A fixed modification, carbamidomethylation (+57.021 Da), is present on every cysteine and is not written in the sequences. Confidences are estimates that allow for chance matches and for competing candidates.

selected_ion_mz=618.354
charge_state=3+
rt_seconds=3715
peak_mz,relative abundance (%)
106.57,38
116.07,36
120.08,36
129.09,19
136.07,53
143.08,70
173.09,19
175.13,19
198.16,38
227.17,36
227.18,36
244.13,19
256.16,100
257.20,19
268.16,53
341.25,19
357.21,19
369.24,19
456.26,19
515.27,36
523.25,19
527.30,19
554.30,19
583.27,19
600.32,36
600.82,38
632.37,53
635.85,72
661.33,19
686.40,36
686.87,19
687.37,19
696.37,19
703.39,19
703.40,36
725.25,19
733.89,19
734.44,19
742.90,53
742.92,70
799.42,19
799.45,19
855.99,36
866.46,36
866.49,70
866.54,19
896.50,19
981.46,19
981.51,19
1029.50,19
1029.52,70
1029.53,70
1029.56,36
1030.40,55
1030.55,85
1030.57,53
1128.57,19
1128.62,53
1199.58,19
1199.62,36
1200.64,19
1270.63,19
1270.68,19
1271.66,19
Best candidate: AALLLTAAVYYASKIER
Conf.: very high
Not ruled out: n/a
Modifications: none | Formula: C86H141N21O24 | Matched intensity: 48% | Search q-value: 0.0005 | Protein's organism: Vitis vinifera | Observed mass: 1852.040 Da
Peak identities: y5+ 632.37; y6+ 703.40; y7+ 866.46; y8+ 1029.53; y8++ 515.27; y9+ 1128.62; y10+ 1199.62; y10++ 600.32; y11+ 1270.68; y11++ 635.85; y13++ 742.90; y14++ 799.45; y15++ 855.99; b2+ 143.08; b3+ 256.16; b4+ 369.24; y6-NH3+ 686.40; y13-H2O++ 733.89; a4+ 341.25; internal-LTAA 357.21; immonium Y 136.07; y10++ 13C 600.82; y8+ 13C 1030.55; y10+ 13C 1200.64; y11+ 13C 1271.66

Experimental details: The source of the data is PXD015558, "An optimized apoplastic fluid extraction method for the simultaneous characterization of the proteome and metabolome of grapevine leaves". The sample was prepared from Vitis vinifera. Sample conditions: material: leaf apoplastic fluid; extract: apoplastic proteins, methanol/ammonium acetate precipitated, in-gel trypsin digest. The peptides come from proteins digested with trypsin. Run on TripleTOF 6600.